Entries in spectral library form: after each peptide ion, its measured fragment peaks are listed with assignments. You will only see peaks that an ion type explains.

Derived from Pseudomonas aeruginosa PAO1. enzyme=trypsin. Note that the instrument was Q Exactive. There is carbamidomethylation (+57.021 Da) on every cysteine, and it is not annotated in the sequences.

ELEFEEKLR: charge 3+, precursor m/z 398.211
• 84.045|0.32 <E-H2O immonium>
• 84.081|0.10 <K-NH3 immonium>
• 86.097|1.00 <L/I immonium>
• 102.055|0.53 <a1>
• 120.081|0.54 <F immonium>
• 175.119|0.28 <y1>
• 215.139|0.20 <a2>
• 225.123|0.16 <b2-H2O>
• 249.123|0.31 <EF-CO internal>
• 259.108|0.10 <EF-H2O internal>
• 264.168|0.11 <y4-H2O^2+>
• 273.174|0.04 <y4^2+>
• 277.118|0.14 <EF internal>
• 288.202|0.25 <y2>
• 328.690|0.43 <y5-H2O^2+>
• 337.696|0.04 <y5^2+>
• 411.229|0.38 <y6^2+>
• 416.299|0.23 <y3>
• 466.746|0.85 <y7-H2O^2+>
• 475.751|0.28 <y7^2+>
• 545.340|0.43 <y4>
• 674.383|0.38 <y5>
• 821.450|0.04 <y6>
Confidence in the match: 99%